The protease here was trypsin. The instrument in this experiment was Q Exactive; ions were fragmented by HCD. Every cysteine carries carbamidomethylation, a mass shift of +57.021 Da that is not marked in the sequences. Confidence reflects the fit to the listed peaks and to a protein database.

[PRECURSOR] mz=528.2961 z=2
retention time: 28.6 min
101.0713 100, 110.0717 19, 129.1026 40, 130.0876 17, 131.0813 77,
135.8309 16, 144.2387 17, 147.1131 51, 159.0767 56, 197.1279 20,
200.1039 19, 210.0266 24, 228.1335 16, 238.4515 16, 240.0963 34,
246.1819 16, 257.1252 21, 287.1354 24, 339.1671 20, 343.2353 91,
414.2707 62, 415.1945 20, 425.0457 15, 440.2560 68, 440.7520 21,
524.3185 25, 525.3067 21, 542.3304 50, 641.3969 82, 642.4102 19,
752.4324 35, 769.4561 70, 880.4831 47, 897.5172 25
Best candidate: SAQQVQAPVK
P(correct): 99%
Chemical formula: C45H78N14O15; Share of listed intensity explained: 78%; Bond coverage: 8 of 9; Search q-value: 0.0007; From protein: Protein-arginine deiminase type-4 (PADI4, Q9UM07); Protein positions: 452-461; Neutral mass: 1054.578 Da; Specificity: one end was not made by the enzyme; Order not fixed by the main ion series: S1-A2
Explained peaks: Q immonium (101.0713); y3 (343.2353); y6 (641.3969); a2 (131.0813); y7 (769.4561); y4 (414.2707); b2 (159.0767); y1 (147.1131); y5 (542.3304); y8-NH3 (880.4831); y1-H2O (129.1026); y7-NH3 (752.4324); y8 (897.5172); b3 (287.1354); int QQ (257.1252); y8-NH3++ (440.7520); y5-NH3 (525.3067); int PV (197.1279); b4 (415.1945); int AQ (200.1039); y1-NH3 (130.0876); int QV (228.1335); y2 (246.1819)